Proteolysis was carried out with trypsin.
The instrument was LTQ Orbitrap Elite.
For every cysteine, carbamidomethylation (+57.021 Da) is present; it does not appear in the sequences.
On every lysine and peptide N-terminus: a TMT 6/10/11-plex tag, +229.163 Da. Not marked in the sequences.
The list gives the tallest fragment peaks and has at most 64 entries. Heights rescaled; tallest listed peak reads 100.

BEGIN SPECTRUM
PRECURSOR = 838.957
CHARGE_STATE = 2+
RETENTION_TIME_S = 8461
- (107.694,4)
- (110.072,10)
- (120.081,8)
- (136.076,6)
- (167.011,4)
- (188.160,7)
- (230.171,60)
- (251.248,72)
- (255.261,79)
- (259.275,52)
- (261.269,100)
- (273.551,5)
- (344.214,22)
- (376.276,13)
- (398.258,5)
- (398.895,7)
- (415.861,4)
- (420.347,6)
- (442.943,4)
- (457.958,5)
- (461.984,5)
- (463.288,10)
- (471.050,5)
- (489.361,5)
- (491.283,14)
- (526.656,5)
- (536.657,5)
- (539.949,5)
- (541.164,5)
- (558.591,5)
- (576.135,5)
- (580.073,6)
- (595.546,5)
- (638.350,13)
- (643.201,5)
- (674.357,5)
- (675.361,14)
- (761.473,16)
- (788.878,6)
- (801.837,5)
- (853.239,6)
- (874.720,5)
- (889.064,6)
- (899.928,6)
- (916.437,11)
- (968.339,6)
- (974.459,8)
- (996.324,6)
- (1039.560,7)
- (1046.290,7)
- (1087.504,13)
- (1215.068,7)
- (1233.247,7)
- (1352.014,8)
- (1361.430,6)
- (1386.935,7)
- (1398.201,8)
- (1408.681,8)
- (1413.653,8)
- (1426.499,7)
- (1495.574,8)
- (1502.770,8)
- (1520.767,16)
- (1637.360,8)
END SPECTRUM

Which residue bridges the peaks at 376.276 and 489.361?
A residue mass of 113.084, that of leucine or isoleucine (L/I), matches the observed gap of 113.085.

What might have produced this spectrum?
NFFYDGNTLK (prob. 99%)

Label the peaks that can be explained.
ion	m/z
y1	376.276
y2	489.361
y5	761.473
y7	1039.560
b1	344.214
b2	491.283
b3	638.350
b5	916.437
b7	1087.504
a2	463.288
imm(F)	120.081
imm(Y)	136.076
whole tag	230.171

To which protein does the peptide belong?
Uncharacterized protein (MGAL_10B075831, A0A8B6FBQ4), residues 26 to 35.